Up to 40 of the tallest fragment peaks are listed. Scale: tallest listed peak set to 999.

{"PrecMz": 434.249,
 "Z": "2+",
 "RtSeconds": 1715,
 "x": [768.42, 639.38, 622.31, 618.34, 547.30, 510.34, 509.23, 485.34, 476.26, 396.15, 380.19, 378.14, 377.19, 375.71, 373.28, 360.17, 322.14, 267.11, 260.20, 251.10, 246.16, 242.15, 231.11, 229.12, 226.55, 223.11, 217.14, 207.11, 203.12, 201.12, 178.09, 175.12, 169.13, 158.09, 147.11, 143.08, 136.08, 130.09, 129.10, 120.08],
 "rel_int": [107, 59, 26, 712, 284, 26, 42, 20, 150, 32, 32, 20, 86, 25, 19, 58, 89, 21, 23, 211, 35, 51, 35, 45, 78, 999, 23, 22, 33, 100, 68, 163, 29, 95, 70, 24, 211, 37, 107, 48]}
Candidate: VEEHILK, 45% or VEEHLLK, 45%
Marked peaks (first sequence): [(768.42, "y6"), (129.10, "y1-18"), (201.12, "a2"), (147.11, "y1"), (639.38, "y5"), (130.09, "y1-17"), (510.34, "y4"), (375.71, "y6-18^2+"), (260.20, "y2"), (373.28, "y3")]

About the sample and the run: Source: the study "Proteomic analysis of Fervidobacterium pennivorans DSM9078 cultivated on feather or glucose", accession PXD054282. In terms of species, the sample is from Fervidobacterium pennivorans DSM 9078. Conditions of this sample: strain: DSM 9078; genome: CP003260. The sample was digested using trypsin. Which instrument? Orbitrap Exploris 480.